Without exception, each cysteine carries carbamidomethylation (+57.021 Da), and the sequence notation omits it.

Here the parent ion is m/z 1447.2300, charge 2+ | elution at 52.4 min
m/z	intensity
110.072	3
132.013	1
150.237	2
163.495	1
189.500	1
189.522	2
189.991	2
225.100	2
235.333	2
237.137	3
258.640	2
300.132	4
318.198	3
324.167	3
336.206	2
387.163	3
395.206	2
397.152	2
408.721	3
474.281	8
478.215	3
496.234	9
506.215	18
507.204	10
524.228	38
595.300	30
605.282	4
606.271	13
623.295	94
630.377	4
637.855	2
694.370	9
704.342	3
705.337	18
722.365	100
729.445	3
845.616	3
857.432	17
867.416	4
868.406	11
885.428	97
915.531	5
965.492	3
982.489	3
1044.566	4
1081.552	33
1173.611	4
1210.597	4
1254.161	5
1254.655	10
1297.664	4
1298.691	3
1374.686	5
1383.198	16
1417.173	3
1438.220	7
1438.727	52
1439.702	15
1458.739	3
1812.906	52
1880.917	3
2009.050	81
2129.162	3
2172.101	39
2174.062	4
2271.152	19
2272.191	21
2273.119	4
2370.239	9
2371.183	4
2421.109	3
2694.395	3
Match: NNASHVVYPVPGNLEEEEWVRPVMK
Match confidence: 99%
PTMs: none
Mass error: +7.8 ppm
Source protein: SWI/SNF complex subunit SMARCC2 (SMARCC2, Q8TAQ2)
Position in protein: 172-196
Organism: Homo sapiens
Measured neutral mass: 2892.445 Da
Order not shown by the fragments: N1-A3, P11-E16, P22-K25
Interpreted peaks: H immonium (110.072); int SH (225.100); int HV (237.137); b3 (300.132); int SHV (324.167); int HVV (336.206); b4 (387.163); int ASHV (395.206); y4 (474.281); a5 (496.234); b5-H2O (506.215); b5-NH3 (507.204); b5 (524.228); a6 (595.300); b6-H2O (605.282); b6-NH3 (606.271); b6 (623.295); y5 (630.377); a7 (694.370); b7-H2O (704.342); b7-NH3 (705.337); b7 (722.365); y6 (729.445); a8 (857.432); b8-H2O (867.416); b8-NH3 (868.406); b8 (885.428); y7 (915.531); b9 (982.489); y8 (1044.566); b10 (1081.552); y9 (1173.611); b21(2+) (1210.597); y21(2+) (1254.161); y21(2+) 13C (1254.655); y22(2+) (1297.664); p-H2O(2+) (1438.220); p-NH3(2+) (1438.727); y15 (1812.906); y17 (2009.050); y18 (2172.101); y19 (2271.152); y20 (2370.239)

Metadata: The sample originates from Homo sapiens. The protein sample was treated with trypsin for digestion. Fragmented using HCD.